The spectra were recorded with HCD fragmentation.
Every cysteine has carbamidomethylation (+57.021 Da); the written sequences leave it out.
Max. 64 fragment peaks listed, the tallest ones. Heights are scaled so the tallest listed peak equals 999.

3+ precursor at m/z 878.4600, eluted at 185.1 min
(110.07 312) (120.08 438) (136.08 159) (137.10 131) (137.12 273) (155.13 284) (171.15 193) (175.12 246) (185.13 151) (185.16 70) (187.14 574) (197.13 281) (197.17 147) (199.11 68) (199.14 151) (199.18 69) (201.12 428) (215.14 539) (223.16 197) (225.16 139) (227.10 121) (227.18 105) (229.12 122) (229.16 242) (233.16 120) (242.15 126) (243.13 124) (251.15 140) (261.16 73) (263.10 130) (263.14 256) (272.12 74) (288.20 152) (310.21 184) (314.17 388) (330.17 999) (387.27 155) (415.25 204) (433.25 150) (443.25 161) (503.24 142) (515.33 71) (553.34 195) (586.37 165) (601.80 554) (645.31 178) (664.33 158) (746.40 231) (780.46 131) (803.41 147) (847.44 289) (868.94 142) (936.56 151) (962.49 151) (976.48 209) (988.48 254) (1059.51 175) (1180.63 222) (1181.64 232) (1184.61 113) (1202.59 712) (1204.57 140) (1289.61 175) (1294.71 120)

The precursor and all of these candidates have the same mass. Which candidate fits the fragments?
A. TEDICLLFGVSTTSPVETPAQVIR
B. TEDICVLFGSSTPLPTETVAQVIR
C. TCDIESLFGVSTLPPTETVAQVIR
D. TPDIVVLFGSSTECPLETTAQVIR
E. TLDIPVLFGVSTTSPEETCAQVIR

Choose E, TLDIPVLFGVSTTSPEETCAQVIR. The matched b and y ions number 5 for A, 5 for B, 5 for C, 6 for D and 15 for E.

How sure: very high, 99%
Interpreted peaks: 175.12 (y1), 288.20 (y2), 387.27 (y3), 515.33 (y4), 586.37 (y5), 746.40 (y6), 847.44 (y7), 976.48 (y8), 1202.59 (y10), 601.80 (y10^2+), 1289.61 (y11), 645.31 (y11^2+), 215.14 (b2), 330.17 (b3), 443.25 (b4), 197.13 (b2-H2O), 187.14 (a2), 415.25 (a4), 199.11 (int(PE-CO)), 201.12 (int(LD-CO)), 227.10 (int(PE)), 229.12 (int(LD)), 233.16 (int(LF-CO)), 261.16 (int(LF)), 310.21 (int(IPV)), 120.08 (immonium F)